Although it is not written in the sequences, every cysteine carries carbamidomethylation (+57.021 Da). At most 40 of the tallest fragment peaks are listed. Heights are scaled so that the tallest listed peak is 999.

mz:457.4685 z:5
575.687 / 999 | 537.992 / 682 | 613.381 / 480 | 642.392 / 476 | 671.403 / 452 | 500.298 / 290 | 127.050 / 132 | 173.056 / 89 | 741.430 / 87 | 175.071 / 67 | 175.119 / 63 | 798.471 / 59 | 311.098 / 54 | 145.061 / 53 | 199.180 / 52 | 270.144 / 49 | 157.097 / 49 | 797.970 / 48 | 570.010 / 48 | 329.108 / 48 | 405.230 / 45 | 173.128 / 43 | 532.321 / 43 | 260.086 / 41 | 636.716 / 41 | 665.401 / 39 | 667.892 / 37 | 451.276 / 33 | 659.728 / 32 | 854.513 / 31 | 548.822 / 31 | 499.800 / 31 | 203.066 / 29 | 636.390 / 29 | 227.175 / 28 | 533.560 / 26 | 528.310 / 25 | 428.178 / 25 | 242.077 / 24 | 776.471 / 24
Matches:
- VGDSSLLIFVRVLRSHVMVR	99%
PTMs: none | Monoisotopic mass: 2282.3045 Da | Precursor error: +0.7 ppm | Bond coverage: 11 of 19 | Taxon: Homo sapiens | Precursor neutral mass: 2282.306 Da | Residues the ladder does not order: V1-G2, V10-R11, V12-V17, M18-V19
Assigned peaks:
145.061  int GD-CO
157.097  b2+
173.056  int GD
175.071  int SS
175.119  y1+
199.180  int LL-CO
203.066  int DS
227.175  int LL
242.077  int GDS-H2O
260.086  int GDS
405.230  y3+
428.178  b5-H2O+
451.276  y11+++
500.298  y12+++
537.992  y13+++
548.822  y9++
575.687  y14+++
613.381  y15+++
642.392  y16+++
667.892  y11-NH3++
671.403  y17+++
741.430  y12-NH3++
797.970  y13-NH3++
798.471  y13-NH3++ isotope
854.513  y14-NH3++

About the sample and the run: Source organism: Homo sapiens. The peptides come from proteins digested with trypsin. Peptide fragmentation: HCD.